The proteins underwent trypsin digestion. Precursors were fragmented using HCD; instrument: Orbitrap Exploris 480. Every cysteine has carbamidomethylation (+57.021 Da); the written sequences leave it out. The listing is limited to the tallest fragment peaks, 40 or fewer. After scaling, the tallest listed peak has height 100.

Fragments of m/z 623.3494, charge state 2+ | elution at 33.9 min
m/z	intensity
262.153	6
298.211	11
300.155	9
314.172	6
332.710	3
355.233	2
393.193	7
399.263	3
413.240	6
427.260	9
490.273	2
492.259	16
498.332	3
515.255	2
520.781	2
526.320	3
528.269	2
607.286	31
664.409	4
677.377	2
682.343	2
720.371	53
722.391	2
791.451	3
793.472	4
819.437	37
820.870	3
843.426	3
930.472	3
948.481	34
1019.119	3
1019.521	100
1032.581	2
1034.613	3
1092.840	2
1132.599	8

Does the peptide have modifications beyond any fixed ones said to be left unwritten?
None.

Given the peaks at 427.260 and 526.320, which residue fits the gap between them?
The two peaks differ by 99.060; this matches valine (V), residue mass 99.068.

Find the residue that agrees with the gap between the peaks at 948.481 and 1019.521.
The observed gap, 71.040, agrees with the residue mass of alanine (A), 71.037.

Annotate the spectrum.
ion	m/z
y2	262.153
y3	393.193
y4	492.259
y5	607.286
y6	720.371
y7	819.437
y8	948.481
y9	1019.521
y10	1132.599
b3	298.211
b4	427.260
b5	526.320
y8-H2O	930.472
a4	399.263
a5	498.332
AEV internal	300.155
LAE internal	314.172
LAEV internal	413.240

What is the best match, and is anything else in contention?
LLAEVLDVMSR
Certainty: confident, 99%
Other possibilities: none in contention

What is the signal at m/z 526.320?
The peak at m/z 526.320 comes from b5, that is, the first 5 residues (LLAEV), charge 1+.

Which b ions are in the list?
b3, b4 and b5.